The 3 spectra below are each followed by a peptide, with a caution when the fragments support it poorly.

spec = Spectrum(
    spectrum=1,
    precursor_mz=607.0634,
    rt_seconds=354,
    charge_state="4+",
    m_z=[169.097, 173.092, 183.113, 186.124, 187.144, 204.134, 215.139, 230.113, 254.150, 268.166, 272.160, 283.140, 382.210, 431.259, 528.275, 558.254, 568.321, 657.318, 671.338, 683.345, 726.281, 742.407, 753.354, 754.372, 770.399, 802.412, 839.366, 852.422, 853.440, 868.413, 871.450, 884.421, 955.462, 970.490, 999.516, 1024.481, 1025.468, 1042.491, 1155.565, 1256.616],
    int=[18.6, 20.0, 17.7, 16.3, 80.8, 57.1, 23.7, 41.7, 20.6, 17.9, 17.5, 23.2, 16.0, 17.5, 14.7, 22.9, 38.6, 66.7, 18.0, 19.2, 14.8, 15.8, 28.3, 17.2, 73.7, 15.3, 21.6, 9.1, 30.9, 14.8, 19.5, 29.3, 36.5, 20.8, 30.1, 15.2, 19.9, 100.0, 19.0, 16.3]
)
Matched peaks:
204.134,y2
431.259,y4
568.321,y5
683.345,y6
884.421,y8
955.462,y9
1042.491,y10
1155.565,y11
1256.616,y12
528.275,b5
657.318,b6
770.399,b7
871.450,b8
999.516,b9
1024.481,y10-H2O
1025.468,y10-NH3
382.210,b4-NH3
853.440,b8-H2O
186.124,a2
742.407,a7
173.092,int(AT)
187.144,int(IT-CO)
215.139,int(IT)
230.113,int(TQ)
254.150,int(VAT-H2O)
272.160,int(VAT)
Top candidate: [+57.0215]-VGGKEEITQVATISANSDHNIGK
Confidence: 0.65
Not ruled out: nothing close
Measured neutral mass: 2424.224 Da

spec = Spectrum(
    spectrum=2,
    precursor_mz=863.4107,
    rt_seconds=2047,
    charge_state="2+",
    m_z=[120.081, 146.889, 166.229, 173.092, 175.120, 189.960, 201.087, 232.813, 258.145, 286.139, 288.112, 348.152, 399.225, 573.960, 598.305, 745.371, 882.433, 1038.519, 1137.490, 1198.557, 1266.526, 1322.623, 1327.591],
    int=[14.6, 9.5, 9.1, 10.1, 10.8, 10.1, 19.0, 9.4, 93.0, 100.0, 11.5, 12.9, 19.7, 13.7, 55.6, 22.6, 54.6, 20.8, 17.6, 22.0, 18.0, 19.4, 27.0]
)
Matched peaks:
175.120,y1
598.305,y5
745.371,y6
882.433,y7
1038.519,y9
1198.557,y10
1327.591,y11
286.139,b2
399.225,b3
258.145,a2
120.081,immonium F
Top candidate: [+57.0215]-DLLEC[+57.0215]GVHFGHQTR
Confidence: 0.65
Not ruled out: D[+57.0215]LLEC[+57.0215]GVHFGHQTR (0.10)
Measured neutral mass: 1724.807 Da

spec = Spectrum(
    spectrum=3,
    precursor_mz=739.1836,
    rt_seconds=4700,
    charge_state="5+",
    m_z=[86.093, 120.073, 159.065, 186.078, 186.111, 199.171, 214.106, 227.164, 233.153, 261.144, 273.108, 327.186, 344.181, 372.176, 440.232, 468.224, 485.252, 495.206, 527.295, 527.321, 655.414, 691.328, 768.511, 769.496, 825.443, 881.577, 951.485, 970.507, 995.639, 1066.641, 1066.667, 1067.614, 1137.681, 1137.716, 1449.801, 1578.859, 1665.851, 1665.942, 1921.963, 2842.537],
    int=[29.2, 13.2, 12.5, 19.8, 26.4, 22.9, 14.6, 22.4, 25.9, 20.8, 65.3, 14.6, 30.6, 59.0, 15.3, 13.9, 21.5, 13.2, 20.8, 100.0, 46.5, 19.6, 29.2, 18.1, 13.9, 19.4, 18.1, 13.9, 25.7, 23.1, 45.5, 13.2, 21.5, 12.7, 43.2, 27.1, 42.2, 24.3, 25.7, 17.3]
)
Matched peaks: none made
Top candidate: no peptide assigned
Measured neutral mass: 3690.882 Da

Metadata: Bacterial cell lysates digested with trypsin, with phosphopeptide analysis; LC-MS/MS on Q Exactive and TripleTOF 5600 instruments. Digested with trypsin.